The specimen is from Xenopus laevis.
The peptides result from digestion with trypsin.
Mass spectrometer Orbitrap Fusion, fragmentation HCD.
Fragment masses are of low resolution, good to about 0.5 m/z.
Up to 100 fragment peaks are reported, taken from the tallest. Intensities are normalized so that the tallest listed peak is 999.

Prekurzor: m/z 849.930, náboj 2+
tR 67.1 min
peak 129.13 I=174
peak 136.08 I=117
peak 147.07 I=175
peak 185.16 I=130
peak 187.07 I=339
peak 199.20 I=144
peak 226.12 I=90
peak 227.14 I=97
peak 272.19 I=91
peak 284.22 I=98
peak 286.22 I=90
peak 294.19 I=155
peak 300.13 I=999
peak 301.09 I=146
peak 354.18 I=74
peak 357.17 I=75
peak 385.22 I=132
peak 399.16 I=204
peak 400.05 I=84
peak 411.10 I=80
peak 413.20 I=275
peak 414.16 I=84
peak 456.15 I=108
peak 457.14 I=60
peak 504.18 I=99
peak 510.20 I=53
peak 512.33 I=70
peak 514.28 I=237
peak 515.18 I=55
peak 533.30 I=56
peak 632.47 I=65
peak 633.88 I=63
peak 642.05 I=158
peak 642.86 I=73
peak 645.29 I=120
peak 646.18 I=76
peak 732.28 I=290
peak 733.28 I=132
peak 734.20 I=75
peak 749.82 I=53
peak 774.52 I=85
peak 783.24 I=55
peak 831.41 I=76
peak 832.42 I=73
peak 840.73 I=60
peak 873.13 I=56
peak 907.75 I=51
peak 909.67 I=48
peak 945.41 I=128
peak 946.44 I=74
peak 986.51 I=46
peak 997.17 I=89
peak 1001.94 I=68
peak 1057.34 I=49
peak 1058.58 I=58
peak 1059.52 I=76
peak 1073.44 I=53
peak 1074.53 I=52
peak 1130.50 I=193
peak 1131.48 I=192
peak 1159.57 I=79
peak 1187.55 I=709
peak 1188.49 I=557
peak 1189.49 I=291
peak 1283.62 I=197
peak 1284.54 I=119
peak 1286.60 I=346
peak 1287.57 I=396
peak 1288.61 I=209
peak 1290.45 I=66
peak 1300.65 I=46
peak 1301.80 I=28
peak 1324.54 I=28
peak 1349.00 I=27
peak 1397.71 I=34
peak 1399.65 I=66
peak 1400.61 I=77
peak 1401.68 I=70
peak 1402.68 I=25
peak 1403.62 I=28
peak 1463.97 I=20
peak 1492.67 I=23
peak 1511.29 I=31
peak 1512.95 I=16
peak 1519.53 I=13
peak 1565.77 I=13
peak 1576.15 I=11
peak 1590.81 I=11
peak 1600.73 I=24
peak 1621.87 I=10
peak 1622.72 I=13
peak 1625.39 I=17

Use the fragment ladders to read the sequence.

Precursor record: m/z 849.930 | charge 2+ | neutral mass 1697.845 Da.

Beginning at water plus a proton (19.018), read the y ions from the C-terminus:
y1 147.07: +128.05 = K/Q
y2 294.19: +147.12 = F
y4 514.28: +220.09 = a gap (could be G + Y, in either order)
y5 645.29: +131.01 = M
y6 732.28: +86.99 = S
y7 831.41: +99.13 = V
y8 945.41: +114.00 = N
y9 1073.44: +128.03 = K/Q
y10 1130.50: +57.06 = G
y11 1187.55: +57.05 = G
y12 1286.60: +99.05 = V
y13 1399.65: +113.05 = L/I
The gap from the last y ion to the whole peptide (MH+) is 299.20, which corresponds to a gap (could be L/I + W, in either order)

b series, read from the N-terminus, starting from a proton (1.007):
b? 187.07: +186.06 = a gap (could be W, or A + D, or E + G, or S + V, in either order)
b? 300.13: +113.06 = L/I
b? 413.20: +113.07 = L/I
b? 512.33: +99.13 = V

That gives (186.06 Da)LLVGG(K/Q)NVSM(220.09 Da)F(K/Q); these steps do not settle the rest. L is written for L/I.

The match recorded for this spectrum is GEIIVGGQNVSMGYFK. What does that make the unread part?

186.06 Da is GE, whose residues add up to 186.064.
220.09 Da is GY, whose residues add up to 220.085.
Calculated mass 1697.845 Da; observed 1697.845 Da.

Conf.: almost certain
Peak annotations:
y(1)	147.07
y(2)	294.19
y(4)	514.28
y(5)	645.29
y(6)	732.28
y(7)	831.41
y(8)	945.41
y(9)	1073.44
y(10)	1130.50
y(11)	1187.55
y(12)	1286.60
y(13)	1399.65
b(2)	187.07
b(3)	300.13
b(4)	413.20
b(5)	512.33
y(1)-H2O	129.13
a(3)	272.19
a(4)	385.22
immonium Y	136.08
b(4) isotope	414.16
y(4) isotope	515.18
y(6) isotope	733.28
y(8) isotope	946.44
y(11) isotope	1188.49